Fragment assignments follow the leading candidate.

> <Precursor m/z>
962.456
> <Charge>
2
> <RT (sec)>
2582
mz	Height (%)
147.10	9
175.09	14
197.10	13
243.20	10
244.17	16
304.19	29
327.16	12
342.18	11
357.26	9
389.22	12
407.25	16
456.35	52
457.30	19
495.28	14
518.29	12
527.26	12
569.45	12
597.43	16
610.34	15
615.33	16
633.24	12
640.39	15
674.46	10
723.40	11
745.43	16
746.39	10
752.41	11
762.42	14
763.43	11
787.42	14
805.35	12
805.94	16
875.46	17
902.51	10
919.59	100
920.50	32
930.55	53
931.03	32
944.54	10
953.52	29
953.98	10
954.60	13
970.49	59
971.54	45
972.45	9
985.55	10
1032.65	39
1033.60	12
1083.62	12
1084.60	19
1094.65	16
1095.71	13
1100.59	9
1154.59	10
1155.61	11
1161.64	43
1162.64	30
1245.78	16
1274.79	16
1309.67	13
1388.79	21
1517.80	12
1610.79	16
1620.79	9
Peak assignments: 175.09 is y1; 304.19 is y2; 518.29 is y4; 569.45 is b10^2+; 597.43 is b6-H2O; 615.33 is b6; 674.46 is y6; 752.41 is y13^2+; 762.42 is b7; 787.42 is y7; 875.46 is b8; 902.51 is y8; 953.52 is precursor-H2O^2+; 1162.64 is y10; 1309.67 is y11; 1388.79 is b13-H2O; 1620.79 is b15
Proposed sequence: STTMGHFLM[Oxidation]DLGVVDER
Match confidence: confident
Theoretical neutral mass: 1922.8866 Da
Explained intensity: 23%
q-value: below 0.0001
Protein's organism: Nitrosopumilus maritimus
Order not fixed by the main ion series: S1-M4, G5-H6, G12-V13, V14-D15

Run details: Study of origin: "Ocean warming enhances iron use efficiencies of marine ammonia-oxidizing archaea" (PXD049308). Material from Nitrosopumilus maritimus SCM1 was analysed. Experimental condition: strain: SCM1; material: whole cells; medium: trace metal clean medium with 1 mM ammonia. The digesting enzyme was trypsin. Instrument | Orbitrap Fusion. The fragment scans are low resolution (about ±0.5 m/z).